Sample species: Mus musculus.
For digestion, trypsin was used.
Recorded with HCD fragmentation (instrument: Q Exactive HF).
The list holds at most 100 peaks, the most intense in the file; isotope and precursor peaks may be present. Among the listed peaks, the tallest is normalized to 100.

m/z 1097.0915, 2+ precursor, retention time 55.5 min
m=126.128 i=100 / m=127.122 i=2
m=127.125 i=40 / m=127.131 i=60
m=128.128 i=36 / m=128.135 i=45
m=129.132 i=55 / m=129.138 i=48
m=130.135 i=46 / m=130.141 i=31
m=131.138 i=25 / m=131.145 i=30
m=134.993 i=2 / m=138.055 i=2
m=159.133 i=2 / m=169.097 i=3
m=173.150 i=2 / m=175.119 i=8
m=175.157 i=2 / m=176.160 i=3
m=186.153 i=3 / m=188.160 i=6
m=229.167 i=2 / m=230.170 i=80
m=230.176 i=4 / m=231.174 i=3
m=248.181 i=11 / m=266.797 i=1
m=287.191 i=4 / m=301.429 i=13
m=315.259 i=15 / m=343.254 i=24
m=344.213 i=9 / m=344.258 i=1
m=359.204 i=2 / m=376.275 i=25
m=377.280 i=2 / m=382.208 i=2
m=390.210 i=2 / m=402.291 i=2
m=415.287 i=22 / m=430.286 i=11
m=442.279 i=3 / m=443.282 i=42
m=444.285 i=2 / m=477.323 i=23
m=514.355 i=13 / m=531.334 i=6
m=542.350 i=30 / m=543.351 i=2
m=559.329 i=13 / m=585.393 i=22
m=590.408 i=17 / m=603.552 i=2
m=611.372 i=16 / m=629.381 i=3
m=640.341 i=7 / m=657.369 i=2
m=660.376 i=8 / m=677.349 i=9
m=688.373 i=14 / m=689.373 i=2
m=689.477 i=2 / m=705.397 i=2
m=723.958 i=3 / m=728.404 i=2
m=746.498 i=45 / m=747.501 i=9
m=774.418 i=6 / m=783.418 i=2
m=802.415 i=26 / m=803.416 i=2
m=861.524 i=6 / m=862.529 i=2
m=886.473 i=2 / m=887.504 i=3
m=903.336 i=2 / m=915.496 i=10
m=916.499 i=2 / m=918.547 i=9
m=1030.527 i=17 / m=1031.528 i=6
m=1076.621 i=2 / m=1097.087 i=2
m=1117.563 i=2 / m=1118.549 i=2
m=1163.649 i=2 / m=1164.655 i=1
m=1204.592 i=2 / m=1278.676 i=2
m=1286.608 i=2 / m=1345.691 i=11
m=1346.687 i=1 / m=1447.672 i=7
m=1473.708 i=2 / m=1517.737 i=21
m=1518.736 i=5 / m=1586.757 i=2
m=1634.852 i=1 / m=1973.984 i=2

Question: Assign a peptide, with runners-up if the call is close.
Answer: (tmt)-LSEENIDSSAGN(deam)GVLTK(tmt) (confidence 99%)

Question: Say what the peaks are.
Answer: reporter = 126.128, intact tag = 230.170, reporter = 127.131, reporter = 129.132, reporter = 129.138, reporter = 130.135, reporter = 128.135, y5 = 746.498, reporter = 127.125, reporter = 128.128, reporter = 130.141, reporter = 131.145, b5 = 802.415, y1 = 376.275, reporter = 131.138, b1 = 343.254, y2 = 477.323, b7 = 1030.527, y3 = 590.408, a1 = 315.259, b4 = 688.373, b3 = 559.329, b2 = 430.286, b6 = 915.496, y5 isotope = 747.501, y7 = 918.547, a4 = 660.376, b12 = 1447.672, y6 = 861.524, b7 isotope = 1031.528, a3 = 531.334, a5 = 774.418, intact tag isotope = 231.174, a6 = 887.504, y10 = 1163.649, y1 isotope = 377.280, reporter = 127.122, y9 = 1076.621, b8 = 1117.563, b9 = 1204.592, y11 = 1278.676, a2 = 402.291, b6 isotope = 916.499, b4 isotope = 689.373, precursor++ = 1097.087, b5 isotope = 803.416, y4 = 689.477, y6 isotope = 862.529, b1 isotope = 344.258, y14 = 1634.852, y10 isotope = 1164.655

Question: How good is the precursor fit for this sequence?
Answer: Calculation gives m/z 1097.0862, hence an error of +4.9 ppm.

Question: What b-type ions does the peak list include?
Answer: b1, b2, b3, b4, b5, b6, b7, b8, b9 and b12.